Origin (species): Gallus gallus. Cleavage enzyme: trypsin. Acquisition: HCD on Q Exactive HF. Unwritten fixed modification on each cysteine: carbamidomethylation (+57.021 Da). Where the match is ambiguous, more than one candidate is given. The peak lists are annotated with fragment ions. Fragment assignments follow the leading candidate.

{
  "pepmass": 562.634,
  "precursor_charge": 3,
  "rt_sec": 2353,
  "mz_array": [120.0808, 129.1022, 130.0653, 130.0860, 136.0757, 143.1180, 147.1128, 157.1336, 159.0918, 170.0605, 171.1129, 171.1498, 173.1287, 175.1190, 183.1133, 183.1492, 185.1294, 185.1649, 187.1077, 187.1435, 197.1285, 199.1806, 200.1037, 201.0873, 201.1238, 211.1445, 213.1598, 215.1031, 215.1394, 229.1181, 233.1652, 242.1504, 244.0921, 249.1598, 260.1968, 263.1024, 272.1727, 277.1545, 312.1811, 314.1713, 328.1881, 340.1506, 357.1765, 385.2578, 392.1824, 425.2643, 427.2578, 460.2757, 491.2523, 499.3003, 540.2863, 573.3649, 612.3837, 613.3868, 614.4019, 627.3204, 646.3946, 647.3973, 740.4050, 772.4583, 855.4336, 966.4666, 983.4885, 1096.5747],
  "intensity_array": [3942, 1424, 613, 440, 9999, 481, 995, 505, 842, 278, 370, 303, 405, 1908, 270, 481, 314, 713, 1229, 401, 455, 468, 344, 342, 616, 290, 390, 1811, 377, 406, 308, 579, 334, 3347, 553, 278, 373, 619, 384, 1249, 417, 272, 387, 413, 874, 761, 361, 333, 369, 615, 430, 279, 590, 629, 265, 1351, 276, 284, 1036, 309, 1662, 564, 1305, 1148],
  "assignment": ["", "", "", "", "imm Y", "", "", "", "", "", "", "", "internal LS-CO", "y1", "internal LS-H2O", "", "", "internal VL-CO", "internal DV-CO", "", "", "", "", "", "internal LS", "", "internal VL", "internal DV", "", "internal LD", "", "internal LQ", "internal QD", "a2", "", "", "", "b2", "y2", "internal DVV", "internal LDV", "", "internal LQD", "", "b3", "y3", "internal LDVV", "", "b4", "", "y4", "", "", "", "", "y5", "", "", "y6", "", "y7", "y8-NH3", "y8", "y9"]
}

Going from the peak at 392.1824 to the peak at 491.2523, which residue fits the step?
The two peaks differ by 99.0699; this matches valine (V), residue mass 99.0684.

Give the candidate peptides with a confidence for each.
YLDVVLQDLSDIHR
Chance of being right: 0.99

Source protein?
Amine oxidase (LAO, A5HUJ8), residues 472 to 485.